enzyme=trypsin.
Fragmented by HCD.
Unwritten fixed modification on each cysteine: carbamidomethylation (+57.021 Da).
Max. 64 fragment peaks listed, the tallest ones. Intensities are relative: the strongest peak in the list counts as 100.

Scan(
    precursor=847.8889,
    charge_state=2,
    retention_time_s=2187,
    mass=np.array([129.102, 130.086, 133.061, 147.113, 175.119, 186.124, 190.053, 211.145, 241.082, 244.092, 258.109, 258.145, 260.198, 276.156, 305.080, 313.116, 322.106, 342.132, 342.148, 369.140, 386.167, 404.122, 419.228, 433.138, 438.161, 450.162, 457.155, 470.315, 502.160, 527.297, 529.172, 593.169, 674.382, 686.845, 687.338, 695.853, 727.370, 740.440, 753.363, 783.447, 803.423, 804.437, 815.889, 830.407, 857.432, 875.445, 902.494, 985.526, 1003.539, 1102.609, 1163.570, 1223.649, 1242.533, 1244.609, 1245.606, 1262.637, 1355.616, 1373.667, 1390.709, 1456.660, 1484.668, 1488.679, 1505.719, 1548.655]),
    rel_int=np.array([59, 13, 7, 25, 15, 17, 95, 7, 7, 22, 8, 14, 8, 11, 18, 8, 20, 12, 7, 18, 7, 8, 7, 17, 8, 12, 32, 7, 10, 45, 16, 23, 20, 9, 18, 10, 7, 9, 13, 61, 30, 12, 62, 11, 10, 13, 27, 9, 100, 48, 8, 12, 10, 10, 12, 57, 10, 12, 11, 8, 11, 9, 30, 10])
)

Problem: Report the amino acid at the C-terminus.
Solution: K (lysine).

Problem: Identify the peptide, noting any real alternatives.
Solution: (+42.01)-M(+15.99)DQCVTVERELEK
Confidence: very strong, 99%

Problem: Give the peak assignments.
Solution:
mz,ion
1003.539,y8+
190.053,b1+
815.889,parent-CH4SO++
129.102,y1-H2O+
1262.637,y10+
1102.609,y9+
1505.719,y12+
803.423,y6+
902.494,y7+
147.113,y1+
593.169,b4+
244.092,int(DQ)
674.382,y5+
305.080,b2+
687.338,y11-NH3++
369.140,b3-CH4SO+
433.138,b3+
529.172,b4-CH4SO+
258.145,y2-H2O+
130.086,y1-NH3+
753.363,y12++
1373.667,y11-NH3+
1245.606,y10-NH3+
1484.668,b12-CH4SO+
1390.709,y11+
276.156,y2+
1242.533,b10-CH4SO+
1548.655,b12+
695.853,y11++
1355.616,b11-CH4SO+
985.526,y8-H2O+
686.845,y11-H2O++
404.122,int(DQC)
241.082,b2-CH4SO+

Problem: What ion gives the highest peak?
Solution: That peak, m/z 1003.539, is y8+: the last 8 residues (TVERELEK), charge 1+.

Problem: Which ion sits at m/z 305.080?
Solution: The ion at m/z 305.080 is b2+, corresponding to the first 2 residues (MD), charge 1+.

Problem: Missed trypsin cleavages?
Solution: Missed cleavage count: 1; located after R9.

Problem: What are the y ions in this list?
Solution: y1, y2, y5, y6, y7, y8, y9, y10, y11 and y12.